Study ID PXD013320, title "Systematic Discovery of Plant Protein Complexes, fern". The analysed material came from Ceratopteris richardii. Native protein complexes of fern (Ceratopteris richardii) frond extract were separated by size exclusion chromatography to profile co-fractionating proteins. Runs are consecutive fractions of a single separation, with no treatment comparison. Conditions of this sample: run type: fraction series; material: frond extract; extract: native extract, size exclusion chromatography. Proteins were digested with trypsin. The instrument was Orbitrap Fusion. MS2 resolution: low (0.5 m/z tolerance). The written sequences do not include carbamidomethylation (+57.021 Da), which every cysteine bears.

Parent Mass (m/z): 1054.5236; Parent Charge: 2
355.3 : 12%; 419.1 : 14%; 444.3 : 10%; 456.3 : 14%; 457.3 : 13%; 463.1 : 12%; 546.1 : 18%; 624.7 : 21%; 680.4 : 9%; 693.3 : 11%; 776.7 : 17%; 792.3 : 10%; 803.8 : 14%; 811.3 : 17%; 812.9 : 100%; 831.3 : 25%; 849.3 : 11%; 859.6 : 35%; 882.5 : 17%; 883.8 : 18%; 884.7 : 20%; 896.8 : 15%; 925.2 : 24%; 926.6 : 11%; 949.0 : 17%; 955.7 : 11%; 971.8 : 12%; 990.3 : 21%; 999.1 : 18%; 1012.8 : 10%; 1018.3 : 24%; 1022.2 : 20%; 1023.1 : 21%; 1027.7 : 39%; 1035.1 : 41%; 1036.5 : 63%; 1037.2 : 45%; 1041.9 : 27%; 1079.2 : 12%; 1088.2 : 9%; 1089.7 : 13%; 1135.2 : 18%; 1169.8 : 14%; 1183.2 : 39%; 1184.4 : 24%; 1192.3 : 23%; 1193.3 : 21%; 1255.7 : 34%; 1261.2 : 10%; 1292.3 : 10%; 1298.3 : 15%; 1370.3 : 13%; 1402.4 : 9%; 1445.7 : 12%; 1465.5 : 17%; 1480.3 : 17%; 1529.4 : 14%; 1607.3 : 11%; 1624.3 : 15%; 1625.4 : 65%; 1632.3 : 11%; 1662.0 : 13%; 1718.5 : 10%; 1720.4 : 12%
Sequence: VIISAPSADAPM[Oxidation]FVM[Oxidation]GVNEK 90%
Calculated monoisotopic mass: 2107.0330 Da | Share of listed intensity explained: 22% | Bond coverage: 7 of 19 | Source protein: Glyceraldehyde-3-phosphate dehydrogenase (KP509_08G060200, A0A8T2U630) | Protein positions: 211-230 | Precursor neutral mass: 2107.033 Da
Peak assignments: y5 546.1, y6 +M[Oxidation] 693.3, y7 +V 792.3, y10 +PM[Oxidation]F 1183.2, y15 1624.3, y15(2+) 812.9, b10 925.2, b11 +P 1022.2, b17 1718.5, b13-H2O 1298.3, y10+i 1184.4